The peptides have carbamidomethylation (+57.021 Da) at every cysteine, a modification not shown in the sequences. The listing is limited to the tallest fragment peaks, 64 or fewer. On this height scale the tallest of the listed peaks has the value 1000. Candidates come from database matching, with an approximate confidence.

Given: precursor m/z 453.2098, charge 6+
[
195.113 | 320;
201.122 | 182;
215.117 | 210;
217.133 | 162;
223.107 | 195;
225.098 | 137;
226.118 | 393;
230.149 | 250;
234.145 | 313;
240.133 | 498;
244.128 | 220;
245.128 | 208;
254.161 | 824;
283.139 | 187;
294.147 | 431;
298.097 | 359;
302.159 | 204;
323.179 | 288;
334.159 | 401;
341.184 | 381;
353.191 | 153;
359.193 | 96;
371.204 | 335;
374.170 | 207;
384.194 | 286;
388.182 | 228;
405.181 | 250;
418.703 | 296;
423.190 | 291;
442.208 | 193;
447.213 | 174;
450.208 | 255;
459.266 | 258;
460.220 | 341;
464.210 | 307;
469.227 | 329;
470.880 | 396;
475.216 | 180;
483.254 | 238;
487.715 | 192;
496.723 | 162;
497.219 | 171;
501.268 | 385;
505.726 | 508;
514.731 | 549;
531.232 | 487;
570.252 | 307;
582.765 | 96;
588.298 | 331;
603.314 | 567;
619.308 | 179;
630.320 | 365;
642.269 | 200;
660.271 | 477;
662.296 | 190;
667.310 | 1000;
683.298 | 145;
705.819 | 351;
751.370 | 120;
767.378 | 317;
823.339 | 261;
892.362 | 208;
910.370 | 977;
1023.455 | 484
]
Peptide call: RPSTSTHCTYISGDKISYECHSK (prob. 0.99)
PTMs: only the fixed ones | Formula: C113H176N34O40S2 | Monoisotopic mass: 2713.2224 Da | Mass error: -2.7 ppm
Matched peaks: 201.122 is internal-IS | 225.098 is internal-HS | 234.145 is y2 | 244.128 is internal-DK | 254.161 is b2 | 298.097 is internal-HC | 323.179 is b3-H2O | 353.191 is y3-H2O | 371.204 is y3 | 384.194 is b7 2+ | 388.182 is internal-SGDK | 450.208 is prec-H2O 6+ | 464.210 is b8 2+ | 470.880 is y12 3+ | 505.726 is b9-H2O 2+ | 514.731 is b9 2+ | 531.232 is y4 | 630.320 is b6 | 642.269 is y5-H2O | 660.271 is y5 | 662.296 is y11 2+ | 705.819 is y12 2+ | 767.378 is b7 | 823.339 is y6 | 892.362 is y7-H2O | 910.370 is y7 | 1023.455 is y8

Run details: Digest: trypsin.